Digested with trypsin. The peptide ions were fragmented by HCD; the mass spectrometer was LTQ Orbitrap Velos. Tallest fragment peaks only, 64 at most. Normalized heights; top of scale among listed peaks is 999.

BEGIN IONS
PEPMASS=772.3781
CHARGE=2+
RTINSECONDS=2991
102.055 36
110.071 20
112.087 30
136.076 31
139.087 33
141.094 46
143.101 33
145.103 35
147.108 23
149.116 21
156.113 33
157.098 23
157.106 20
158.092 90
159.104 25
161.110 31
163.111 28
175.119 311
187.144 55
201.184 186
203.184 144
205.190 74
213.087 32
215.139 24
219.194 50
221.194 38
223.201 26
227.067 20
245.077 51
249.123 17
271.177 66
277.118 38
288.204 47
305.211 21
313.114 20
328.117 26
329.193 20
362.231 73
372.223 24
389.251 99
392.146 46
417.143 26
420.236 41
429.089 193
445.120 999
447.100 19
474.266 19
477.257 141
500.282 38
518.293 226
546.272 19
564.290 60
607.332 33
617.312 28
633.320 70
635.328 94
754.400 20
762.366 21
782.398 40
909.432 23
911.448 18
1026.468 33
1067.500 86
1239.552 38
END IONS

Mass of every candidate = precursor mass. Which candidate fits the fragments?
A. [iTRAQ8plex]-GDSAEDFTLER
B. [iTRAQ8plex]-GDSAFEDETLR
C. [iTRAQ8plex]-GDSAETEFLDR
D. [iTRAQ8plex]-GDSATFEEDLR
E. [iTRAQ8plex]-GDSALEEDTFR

B.

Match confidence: 0.99
Peak labels: 102.055 is Imm-E, 112.087 is Imm-R-17, 157.106 is y1-18, 158.092 is y1-17, 175.119 is y1, 271.177 is y2-17, 288.204 is y2, 305.211 is tag ion, 362.231 is b1, 372.223 is y3-17, 389.251 is y3, 392.146 is int. FED, 477.257 is b2, 500.282 is y4-18, 518.293 is y4, 564.290 is b3, 607.332 is a4, 633.320 is y5, 635.328 is b4, 754.400 is a5, 762.366 is y6, 782.398 is b5, 909.432 is y7, 911.448 is b6, 1026.468 is b7, 1067.500 is y9